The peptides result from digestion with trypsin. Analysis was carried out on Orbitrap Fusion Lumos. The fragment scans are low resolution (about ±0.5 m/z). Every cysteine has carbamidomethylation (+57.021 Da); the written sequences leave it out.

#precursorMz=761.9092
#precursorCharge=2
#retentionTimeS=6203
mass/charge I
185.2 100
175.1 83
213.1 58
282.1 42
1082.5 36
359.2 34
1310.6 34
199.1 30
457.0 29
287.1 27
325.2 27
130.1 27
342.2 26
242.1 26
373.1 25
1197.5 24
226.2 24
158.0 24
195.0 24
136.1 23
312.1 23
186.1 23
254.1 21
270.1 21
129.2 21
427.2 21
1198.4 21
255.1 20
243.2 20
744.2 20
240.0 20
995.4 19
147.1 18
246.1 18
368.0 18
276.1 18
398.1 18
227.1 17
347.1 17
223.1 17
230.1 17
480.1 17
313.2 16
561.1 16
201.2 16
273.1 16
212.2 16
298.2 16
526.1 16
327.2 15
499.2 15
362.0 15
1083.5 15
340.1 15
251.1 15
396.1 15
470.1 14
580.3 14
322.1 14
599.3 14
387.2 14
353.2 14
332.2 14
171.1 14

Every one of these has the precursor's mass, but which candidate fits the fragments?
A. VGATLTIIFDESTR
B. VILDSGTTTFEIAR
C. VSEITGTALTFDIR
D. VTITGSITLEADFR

B = VILDSGTTTFEIAR. For the b and y ions, the match counts are 2 for A, 10 for B, 1 for C and 4 for D.

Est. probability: 99%
Matched peaks:
158.0	y1-NH3
175.1	y1
185.2	a2
195.0	b2-H2O
213.1	b2
246.1	y2
298.2	a3
342.2	y3-NH3
359.2	y3
599.3	y11++
995.4	y9
1082.5	y10
1083.5	y10 13C
1197.5	y11
1198.4	y11 13C
1310.6	y12